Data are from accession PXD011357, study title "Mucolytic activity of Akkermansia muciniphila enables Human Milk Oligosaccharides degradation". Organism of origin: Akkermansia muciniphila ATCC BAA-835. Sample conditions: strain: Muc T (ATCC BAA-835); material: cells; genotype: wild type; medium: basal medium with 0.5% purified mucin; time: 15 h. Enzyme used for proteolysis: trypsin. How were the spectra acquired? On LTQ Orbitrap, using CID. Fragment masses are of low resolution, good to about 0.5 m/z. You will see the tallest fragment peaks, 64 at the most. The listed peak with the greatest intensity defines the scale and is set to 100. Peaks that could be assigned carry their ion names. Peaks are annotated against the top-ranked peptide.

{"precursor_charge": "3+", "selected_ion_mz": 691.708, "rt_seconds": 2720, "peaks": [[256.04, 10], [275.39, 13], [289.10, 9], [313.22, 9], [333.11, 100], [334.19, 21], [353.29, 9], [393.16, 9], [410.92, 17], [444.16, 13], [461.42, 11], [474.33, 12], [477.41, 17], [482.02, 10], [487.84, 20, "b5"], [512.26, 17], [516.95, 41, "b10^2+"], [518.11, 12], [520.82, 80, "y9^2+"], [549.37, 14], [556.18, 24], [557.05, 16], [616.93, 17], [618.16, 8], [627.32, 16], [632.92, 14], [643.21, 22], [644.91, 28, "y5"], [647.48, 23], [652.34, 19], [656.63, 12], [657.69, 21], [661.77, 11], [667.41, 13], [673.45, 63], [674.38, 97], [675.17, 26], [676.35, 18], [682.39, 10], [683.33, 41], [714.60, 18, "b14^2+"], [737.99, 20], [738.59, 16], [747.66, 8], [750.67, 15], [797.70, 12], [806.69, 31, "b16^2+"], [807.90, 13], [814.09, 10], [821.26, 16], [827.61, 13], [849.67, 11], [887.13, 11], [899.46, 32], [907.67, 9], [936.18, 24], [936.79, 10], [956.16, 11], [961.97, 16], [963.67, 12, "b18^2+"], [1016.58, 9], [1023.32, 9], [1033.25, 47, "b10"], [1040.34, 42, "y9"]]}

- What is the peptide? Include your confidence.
  TTGEVYPTIAPNALALWQK (99%)

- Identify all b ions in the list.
  b5, b10, b14, b16 and b18.